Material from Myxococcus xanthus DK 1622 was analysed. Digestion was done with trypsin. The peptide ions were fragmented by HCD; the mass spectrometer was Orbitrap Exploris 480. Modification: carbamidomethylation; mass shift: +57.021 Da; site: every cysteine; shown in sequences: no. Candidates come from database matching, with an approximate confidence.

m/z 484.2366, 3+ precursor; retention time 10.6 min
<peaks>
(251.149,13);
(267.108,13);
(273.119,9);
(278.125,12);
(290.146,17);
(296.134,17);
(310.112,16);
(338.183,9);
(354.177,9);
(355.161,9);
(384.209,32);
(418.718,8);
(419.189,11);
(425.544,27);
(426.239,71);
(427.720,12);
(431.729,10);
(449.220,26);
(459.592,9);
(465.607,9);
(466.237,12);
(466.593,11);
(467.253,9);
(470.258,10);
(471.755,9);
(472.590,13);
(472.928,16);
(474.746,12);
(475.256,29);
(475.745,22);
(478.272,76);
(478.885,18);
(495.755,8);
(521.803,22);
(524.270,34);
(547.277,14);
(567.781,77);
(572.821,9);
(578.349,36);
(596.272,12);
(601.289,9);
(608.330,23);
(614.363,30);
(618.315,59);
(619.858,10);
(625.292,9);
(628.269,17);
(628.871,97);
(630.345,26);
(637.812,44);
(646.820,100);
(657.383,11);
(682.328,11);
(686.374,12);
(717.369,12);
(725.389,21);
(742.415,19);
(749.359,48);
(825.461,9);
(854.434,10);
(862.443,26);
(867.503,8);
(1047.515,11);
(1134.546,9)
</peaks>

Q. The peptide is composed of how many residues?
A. A total of 14 residues.

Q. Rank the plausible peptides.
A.
1) SAGTSGQLMAKEDR | 99%

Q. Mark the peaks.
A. y2-17 = 273.119, y2 = 290.146, y3 = 419.189, y7^2+ = 431.729, y8^2+ = 495.755, y9^2+ = 524.270, y4 = 547.277, y10^2+ = 567.781, y5-17 = 601.289, y5 = 618.315, y12-18^2+ = 637.812, y12^2+ = 646.820, y13^2+ = 682.328, y6 = 749.359, y7 = 862.443, y9 = 1047.515, y10 = 1134.546